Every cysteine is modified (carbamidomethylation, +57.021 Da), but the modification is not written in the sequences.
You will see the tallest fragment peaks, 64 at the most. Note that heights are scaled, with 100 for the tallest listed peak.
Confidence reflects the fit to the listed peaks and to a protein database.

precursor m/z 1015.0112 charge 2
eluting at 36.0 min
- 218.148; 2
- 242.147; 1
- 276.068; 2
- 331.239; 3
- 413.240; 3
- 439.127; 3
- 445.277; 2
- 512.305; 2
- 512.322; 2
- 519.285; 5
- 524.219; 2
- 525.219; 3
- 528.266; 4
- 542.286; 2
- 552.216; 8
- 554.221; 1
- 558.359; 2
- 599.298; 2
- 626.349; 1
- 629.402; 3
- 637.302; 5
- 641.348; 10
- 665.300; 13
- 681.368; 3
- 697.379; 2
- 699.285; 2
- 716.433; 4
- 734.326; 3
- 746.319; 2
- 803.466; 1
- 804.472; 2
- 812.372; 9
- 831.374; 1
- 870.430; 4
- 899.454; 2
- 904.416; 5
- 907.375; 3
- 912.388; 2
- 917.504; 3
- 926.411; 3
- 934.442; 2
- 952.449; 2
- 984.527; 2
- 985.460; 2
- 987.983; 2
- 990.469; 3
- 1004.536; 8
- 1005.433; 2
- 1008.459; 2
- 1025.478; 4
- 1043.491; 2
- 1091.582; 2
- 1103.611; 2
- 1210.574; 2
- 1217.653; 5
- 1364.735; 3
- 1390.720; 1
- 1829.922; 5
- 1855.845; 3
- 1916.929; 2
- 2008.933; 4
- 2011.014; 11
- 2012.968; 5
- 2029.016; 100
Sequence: ICDYLFNVSNSSALNLAK
Match confidence: near certain, 99%
PTMs: only the fixed ones; Formula: C89H141N23O29S; Calculated monoisotopic mass: 2027.9986 Da; Share of listed intensity explained: 61%; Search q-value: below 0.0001; Organism: Mus musculus; Measured neutral mass: 2028.008 Da; Residues the ladder does not order: I1-Y4, A17-K18
Explained peaks: 218.15 (y2); 331.24 (y3); 439.13 (int(CDY)); 445.28 (y4); 524.22 (a4); 552.22 (b4); 558.36 (y5); 629.40 (y6); 637.30 (a5); 665.30 (b5); 716.43 (y7); 803.47 (y8); 812.37 (b6); 917.50 (y9); 926.41 (b7); 1004.54 (y10); 1008.46 (b8-NH3); 1025.48 (b8); 1103.61 (y11); 1217.65 (y12); 1364.74 (y13); 2029.02 (precursor)

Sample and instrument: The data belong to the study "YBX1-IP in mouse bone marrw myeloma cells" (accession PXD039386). organism=Mus musculus. The sample: material: bone marrow myeloma cells; treatment: immunoprecipitation with anti-YBX1 antibody; extract: YBX1 immunoprecipitate, in-gel trypsin digest. Digestion: trypsin. Note that the data were acquired on Q Exactive HF with CID fragmentation.